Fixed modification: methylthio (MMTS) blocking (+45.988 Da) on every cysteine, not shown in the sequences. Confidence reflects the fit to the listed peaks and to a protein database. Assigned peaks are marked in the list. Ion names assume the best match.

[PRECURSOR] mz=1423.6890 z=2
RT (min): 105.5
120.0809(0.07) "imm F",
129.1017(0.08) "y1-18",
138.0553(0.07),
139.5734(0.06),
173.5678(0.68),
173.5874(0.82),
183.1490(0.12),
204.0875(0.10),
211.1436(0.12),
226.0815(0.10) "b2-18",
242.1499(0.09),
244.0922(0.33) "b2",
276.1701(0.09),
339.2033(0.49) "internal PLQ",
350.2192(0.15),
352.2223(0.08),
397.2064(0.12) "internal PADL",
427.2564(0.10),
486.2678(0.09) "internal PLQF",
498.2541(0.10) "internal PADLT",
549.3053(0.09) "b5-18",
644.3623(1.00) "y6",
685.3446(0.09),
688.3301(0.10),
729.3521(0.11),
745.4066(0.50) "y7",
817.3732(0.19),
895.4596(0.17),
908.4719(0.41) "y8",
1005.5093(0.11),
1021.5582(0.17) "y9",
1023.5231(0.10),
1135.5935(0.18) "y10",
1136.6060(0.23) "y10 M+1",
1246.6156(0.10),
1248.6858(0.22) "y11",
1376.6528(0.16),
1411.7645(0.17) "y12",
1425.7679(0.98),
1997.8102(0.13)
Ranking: {"ENIPLQFSEDCLYLNIYTPADLTK": "90%"}
Modifications: only the fixed ones
Calculated mass: 2845.3554 Da
Precursor error: +2.8 ppm
Share of listed intensity explained: 48%
Protein match: Carboxylesterase 1D (Ces1d, Q8VCT4)
Location: 106-129
Taxon: Mus musculus
Residues the ladder does not order: E1-N2, I3-L12, P19-K24

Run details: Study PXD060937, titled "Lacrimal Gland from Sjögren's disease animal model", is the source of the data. Material from Mus musculus was analysed. Conditions of this sample: material: lacrimal gland; strain: NOR/LtJ (NOD-derived); health: Sjögren's disease model (dry eye); time: 38 weeks of age; extract: urea lysate, S-Trap tryptic digest. Protease for the digest: trypsin. Mass spectrometer Orbitrap Fusion ETD, fragmentation HCD.